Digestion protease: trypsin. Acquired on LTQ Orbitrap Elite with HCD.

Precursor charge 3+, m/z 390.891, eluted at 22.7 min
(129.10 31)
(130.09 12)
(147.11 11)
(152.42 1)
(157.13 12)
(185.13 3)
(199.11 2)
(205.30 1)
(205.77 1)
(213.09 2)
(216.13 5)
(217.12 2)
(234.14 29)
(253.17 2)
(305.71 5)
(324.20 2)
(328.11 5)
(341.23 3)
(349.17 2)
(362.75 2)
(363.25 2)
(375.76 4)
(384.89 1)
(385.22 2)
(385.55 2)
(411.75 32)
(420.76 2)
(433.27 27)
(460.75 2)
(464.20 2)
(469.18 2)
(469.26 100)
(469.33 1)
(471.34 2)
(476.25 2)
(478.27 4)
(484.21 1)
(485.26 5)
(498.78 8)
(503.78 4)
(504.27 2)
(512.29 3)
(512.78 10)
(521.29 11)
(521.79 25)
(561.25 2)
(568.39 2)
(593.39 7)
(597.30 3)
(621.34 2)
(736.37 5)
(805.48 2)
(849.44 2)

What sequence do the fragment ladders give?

The neutral mass calculated from the precursor m/z 390.891 and charge 3+ is 1169.651 Da.

y ladder (C-terminus first), start = water + proton (19.018):
y1 147.11: +128.09 = K
y2 234.14: +87.03 = S
y3 349.17: +115.03 = D
y4 464.20: +115.03 = D
y5 561.25: +97.05 = P
From the final y ion to the whole peptide (MH+): 609.41 = an unread stretch

The b series goes from the N-terminus, and its starting value is a proton (1.007):
b2 185.13: +184.12 = a mass that would fit A + L/I
b3 341.23: +156.10 = R

Joining the ladders at b 341.23 and y 561.25: 269.19 = a mass that would fit L/I + R

Sequence with mass gaps: <gap 184.12>R<gap 269.19>PDDSK.

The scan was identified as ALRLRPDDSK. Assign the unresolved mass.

AL weighs 184.121, for the gap of 184.12.
LR weighs 269.185, for the gap of 269.19.
Its calculated mass is 1169.652 Da, and the precursor gives 1169.651.

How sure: 99%
Identified fragments:
147.11  y(1)
234.14  y(2)
349.17  y(3)
464.20  y(4)
561.25  y(5)
185.13  b(2)
341.23  b(3)
305.71  b(5)^2
411.75  b(7)^2
469.26  b(8)^2
512.78  b(9)^2
129.10  y(1)-H2O
130.09  y(1)-NH3
216.13  y(2)-H2O
217.12  y(2)-NH3
485.26  y(8)-NH3^2
593.39  b(5)-NH3
805.48  b(7)-NH3
460.75  b(8)-NH3^2
503.78  b(9)-H2O^2
504.27  b(9)-NH3^2
157.13  a(2)
384.89  parent-H2O^3
213.09  PD internal
328.11  PDD internal